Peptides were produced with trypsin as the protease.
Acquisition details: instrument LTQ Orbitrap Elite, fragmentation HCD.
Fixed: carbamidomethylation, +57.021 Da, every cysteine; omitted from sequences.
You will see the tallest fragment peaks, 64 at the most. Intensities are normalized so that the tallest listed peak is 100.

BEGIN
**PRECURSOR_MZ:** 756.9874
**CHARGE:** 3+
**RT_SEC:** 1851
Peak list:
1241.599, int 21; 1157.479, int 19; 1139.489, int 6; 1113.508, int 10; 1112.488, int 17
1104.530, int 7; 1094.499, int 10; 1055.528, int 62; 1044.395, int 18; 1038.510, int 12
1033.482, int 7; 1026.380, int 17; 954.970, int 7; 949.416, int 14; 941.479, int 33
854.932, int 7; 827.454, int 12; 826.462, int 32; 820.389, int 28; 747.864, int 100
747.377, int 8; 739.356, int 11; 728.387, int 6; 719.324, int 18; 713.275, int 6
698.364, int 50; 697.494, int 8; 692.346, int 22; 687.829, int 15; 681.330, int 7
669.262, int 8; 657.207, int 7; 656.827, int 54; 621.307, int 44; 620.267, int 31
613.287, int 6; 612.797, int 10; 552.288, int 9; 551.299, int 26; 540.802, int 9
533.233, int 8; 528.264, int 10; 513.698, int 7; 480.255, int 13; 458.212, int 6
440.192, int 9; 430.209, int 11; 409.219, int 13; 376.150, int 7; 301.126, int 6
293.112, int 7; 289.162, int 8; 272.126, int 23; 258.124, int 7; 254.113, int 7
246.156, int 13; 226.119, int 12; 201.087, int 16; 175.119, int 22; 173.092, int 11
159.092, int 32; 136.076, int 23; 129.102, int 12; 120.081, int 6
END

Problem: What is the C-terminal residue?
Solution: Arginine, symbol R.

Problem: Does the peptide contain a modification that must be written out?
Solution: No, none.

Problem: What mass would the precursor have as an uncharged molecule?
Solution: It comes to 2267.940 Da, via (m/z − 1.00728) × 3.

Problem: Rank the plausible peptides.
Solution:
  HAPYEDDESIYETVSEDGGR | 99%

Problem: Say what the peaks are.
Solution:
136.076	Y immonium
175.119	y1
289.162	y3
513.698	b9-H2O++
533.233	y5
613.287	y11++
620.267	y6
719.324	y7
820.389	y8
949.416	y9
1026.380	b9-H2O
1044.395	b9
1112.488	y10
1157.479	b10

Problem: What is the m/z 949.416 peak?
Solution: The signal at m/z 949.416 corresponds to y9, namely the last 9 residues (ETVSEDGGR), charge 1+.